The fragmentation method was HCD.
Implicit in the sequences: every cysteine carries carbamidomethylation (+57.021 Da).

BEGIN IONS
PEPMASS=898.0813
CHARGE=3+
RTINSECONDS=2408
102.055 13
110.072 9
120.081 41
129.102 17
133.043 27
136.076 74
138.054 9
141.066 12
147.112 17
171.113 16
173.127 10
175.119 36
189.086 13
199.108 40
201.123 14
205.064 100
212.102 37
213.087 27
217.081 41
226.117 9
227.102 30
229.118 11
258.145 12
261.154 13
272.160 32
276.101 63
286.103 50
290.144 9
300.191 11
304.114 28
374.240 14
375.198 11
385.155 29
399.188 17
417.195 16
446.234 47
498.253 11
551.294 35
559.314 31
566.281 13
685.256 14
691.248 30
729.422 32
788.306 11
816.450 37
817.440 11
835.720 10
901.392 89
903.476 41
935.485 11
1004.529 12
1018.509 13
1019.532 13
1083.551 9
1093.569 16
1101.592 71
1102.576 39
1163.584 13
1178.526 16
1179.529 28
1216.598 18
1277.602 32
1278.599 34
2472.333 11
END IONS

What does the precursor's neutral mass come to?
(m/z − 1.00728) × 3 = 2691.222 Da.

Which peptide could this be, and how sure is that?
YGDPPEELPDFSEDPTSSGLLAAER
Reliability: firm, 99%
Alternative assignments: none close

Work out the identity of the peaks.
175.119 is y1, 375.198 is y3, 446.234 is y4, 559.314 is y5, 729.422 is y7, 816.450 is y8, 903.476 is y9, 1004.529 is y10, 1101.592 is y11, 551.294 is y11(2+), 1216.598 is y12, 788.306 is b7, 901.392 is b8, 258.145 is SGL internal, 566.281 is PPEEL internal, 102.055 is imm(E), 120.081 is imm(F), 136.076 is imm(Y)

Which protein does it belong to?
Peripheral plasma membrane protein CASK (CASK, O14936), residues 321 to 345.

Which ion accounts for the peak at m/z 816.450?
You are looking at y8 at m/z 816.450, which corresponds to the last 8 residues (SGLLAAER), charge 1+.

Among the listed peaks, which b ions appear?
b7 and b8.